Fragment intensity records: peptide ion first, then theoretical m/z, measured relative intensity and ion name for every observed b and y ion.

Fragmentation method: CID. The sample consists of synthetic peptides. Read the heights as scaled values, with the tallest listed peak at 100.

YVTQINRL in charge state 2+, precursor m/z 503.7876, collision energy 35
263.139 34 b2
288.203 4 y2
364.187 16 b3
372.722 24 y6 2+
402.246 29 y3
438.240 26 b7 2+
492.245 6 b4
515.330 27 y4
605.329 11 b5
643.389 16 y5
719.372 2 b6
744.436 100 y6
843.505 2 y7
875.473 2 b7

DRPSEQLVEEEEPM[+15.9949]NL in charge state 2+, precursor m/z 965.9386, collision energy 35
393.180 1 y3
490.233 74 y4
585.263 6 b5
619.276 8 y5
713.321 11 b6
721.326 1 b12 2+
748.318 5 y6
769.852 2 b13 2+
826.405 21 b7
843.370 9 b14 2+
877.361 18 y7
900.391 22 b15 2+
908.425 6 y15 2+
925.474 75 b8
1006.403 29 y8
1054.516 38 b9
1105.472 10 y9
1183.559 19 b10
1218.556 5 y10
1312.602 28 b11
1346.614 4 y11
1441.644 100 b12
1538.697 1 b13
1659.742 13 y14
1685.732 2 b14

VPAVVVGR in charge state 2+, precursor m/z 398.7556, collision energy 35
175.119 2 y1
197.128 7 b2
232.140 2 y2
268.166 7 b3
331.209 6 y3
349.221 100 y7 2+
367.234 8 b4
430.277 18 y4
466.302 3 b5
529.346 10 y5
565.371 1 b6
600.383 22 y6
697.436 5 y7

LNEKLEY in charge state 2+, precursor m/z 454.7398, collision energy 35
182.081 69 y1
228.134 26 b2
243.140 3 b4 2+
311.124 5 y2
341.176 4 y5 2+
357.177 7 b3
364.203 15 b6 2+
398.198 5 y6 2+
424.208 6 y3
485.272 3 b4
552.303 15 y4
598.356 9 b5
681.345 70 y5
727.398 100 b6
795.388 24 y6

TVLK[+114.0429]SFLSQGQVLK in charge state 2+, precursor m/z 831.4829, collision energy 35
260.197 5 y2
314.207 3 b3
359.265 8 y3
487.324 3 y4
495.785 1 b8 2+
510.298 2 y9 2+
544.345 21 y5
556.345 24 b4
559.814 5 b9 2+
588.325 4 b10 2+
643.377 12 b5
672.404 17 y6
674.883 53 y11 2+
701.888 6 b12 2+
731.425 100 y12 2+
758.430 7 b13 2+
759.436 72 y7
780.959 5 y13 2+
790.446 16 b6
872.520 31 y8
903.530 34 b7
990.562 15 b8
1019.588 29 y9
1106.620 89 y10
1118.620 13 b9
1175.642 5 b10
1303.700 9 b11
1348.758 9 y11
1402.769 10 b12
1461.842 5 y12
1515.853 12 b13

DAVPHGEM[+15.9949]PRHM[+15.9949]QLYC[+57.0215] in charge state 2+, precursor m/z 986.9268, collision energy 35
520.251 2 b5
706.315 5 b7
727.305 5 y11 2+
759.832 5 b13 2+
795.834 5 y12 2+
816.375 15 b14 2+
844.361 100 y13 2+
853.351 7 b8
867.349 2 y6
893.895 7 y14 2+
897.906 39 b15 2+
929.413 24 y15 2+
1120.503 10 y8
1243.564 2 b11
1267.538 5 y9
1390.599 5 b12
1453.602 10 y11

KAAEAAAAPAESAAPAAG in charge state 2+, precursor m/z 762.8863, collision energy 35
315.166 36 y4
386.203 7 y5
400.219 2 b4
457.241 2 y6
471.256 3 b5
534.770 2 b12 2+
542.293 8 b6
544.273 4 y7
570.288 2 b13 2+
605.807 12 b14 2+
613.330 26 b7
654.333 11 b15 2+
673.315 2 y8
684.367 72 b8
689.852 46 b16 2+
725.370 95 b17 2+
744.352 10 y9
781.420 5 b9
841.405 69 y10
852.457 7 b10
912.442 22 y11
981.500 6 b11
983.479 6 y12
1054.516 2 y13
1068.532 3 b12
1125.553 2 y14
1139.569 15 b13
1210.606 100 b14

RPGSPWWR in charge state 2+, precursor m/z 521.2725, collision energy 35
175.119 23 y1
254.161 17 b2
311.183 2 b3
361.198 4 y2
398.215 15 b4
434.217 6 b7 2+
443.222 23 y7 2+
495.267 4 b5
547.278 2 y3
644.330 15 y4
681.347 53 b6
731.362 5 y5
788.384 30 y6
867.426 48 b7
885.437 100 y7

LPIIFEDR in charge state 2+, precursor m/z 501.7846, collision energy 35
175.119 3 y1
211.144 18 b2
290.146 9 y2
324.228 18 b3
396.716 3 y6 2+
419.188 9 y3
437.312 11 b4
445.243 100 y7 2+
566.257 50 y4
584.381 2 b5
679.341 46 y5
713.423 5 b6
792.425 30 y6
828.450 3 b7
889.478 7 y7

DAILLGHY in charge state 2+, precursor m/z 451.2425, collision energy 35
182.081 40 y1
187.071 17 b2
245.126 6 y4 2+
300.155 49 b3
301.668 8 y5 2+
319.140 8 y2
358.211 23 y6 2+
360.706 32 b7 2+
376.162 66 y3
393.729 6 y7 2+
413.239 68 b4
489.246 55 y4
526.324 55 b5
583.345 8 b6
602.330 100 y5
715.414 28 y6
720.404 34 b7

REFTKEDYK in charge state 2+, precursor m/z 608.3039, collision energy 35
286.151 2 b2
310.176 49 y2
331.685 1 b5 2+
396.206 2 b6 2+
425.203 8 y3
433.219 4 b3
453.719 5 b7 2+
465.732 1 y7 2+
530.253 3 y8 2+
534.267 8 b4
535.251 19 b8 2+
554.246 7 y4
662.362 8 b5
682.341 2 y5
783.388 2 y6
791.405 9 b6
906.432 100 b7
930.457 2 y7
1059.499 1 y8
1069.495 17 b8